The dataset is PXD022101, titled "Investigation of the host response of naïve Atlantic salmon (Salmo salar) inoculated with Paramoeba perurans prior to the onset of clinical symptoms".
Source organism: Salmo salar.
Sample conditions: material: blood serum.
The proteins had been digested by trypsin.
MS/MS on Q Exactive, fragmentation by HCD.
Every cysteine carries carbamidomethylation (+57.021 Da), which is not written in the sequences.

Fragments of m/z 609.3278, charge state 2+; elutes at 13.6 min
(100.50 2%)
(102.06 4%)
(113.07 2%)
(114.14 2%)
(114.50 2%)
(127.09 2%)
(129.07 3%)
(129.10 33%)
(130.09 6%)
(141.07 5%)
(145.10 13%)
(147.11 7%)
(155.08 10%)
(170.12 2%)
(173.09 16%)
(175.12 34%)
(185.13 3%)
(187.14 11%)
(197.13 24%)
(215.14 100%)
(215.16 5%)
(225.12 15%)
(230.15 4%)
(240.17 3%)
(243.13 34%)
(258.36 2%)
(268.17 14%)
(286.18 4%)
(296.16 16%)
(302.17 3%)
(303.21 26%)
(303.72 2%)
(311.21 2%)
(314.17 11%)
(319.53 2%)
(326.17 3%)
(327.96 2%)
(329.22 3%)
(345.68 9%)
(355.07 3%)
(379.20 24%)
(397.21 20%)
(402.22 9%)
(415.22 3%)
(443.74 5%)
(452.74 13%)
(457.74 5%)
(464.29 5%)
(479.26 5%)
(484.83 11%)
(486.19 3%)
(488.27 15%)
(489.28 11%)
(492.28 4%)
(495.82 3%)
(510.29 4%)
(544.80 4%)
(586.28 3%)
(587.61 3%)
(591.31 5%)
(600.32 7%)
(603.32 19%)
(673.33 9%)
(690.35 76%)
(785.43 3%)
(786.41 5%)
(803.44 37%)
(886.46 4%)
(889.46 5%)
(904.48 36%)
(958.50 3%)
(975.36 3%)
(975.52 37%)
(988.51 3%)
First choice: ELATLSNGEKR
Reliability: 99%
Modifications: none
Elemental formula: C50H88N16O19
Monoisotopic mass: 1216.6412 Da
Precursor error: -0.1 ppm
Matched intensity: 73%
Bonds covered: 9 of 10
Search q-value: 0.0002
Measured neutral mass: 1216.641 Da
Marked peaks: 215.14 = a2+, 690.35 = y6+, 975.52 = y9+, 803.44 = y7+, 904.48 = y8+, 175.12 = y1+, 243.13 = b2+, 303.21 = y2+, 397.21 = b4-H2O+, 603.32 = y5+, 296.16 = b3-H2O+, 173.09 = internal-AT, 488.27 = y9++, 225.12 = b2-H2O+, 452.74 = y8++, 145.10 = internal-AT-CO, 314.17 = b3+, 489.28 = y4+, 155.08 = internal-AT-H2O, 673.33 = y6-NH3+, 402.22 = y7++, 345.68 = y6++, 600.32 = precursor-H2O++, 443.74 = y8-H2O++, 479.26 = y9-H2O++, 886.46 = y8-H2O+, 102.06 = a1+, 544.80 = y10++, 286.18 = a3+, 510.29 = b5-H2O+, 415.22 = b4+, 958.50 = y9-NH3+, 185.13 = internal-LA, 785.43 = y7-H2O+, 302.17 = y5++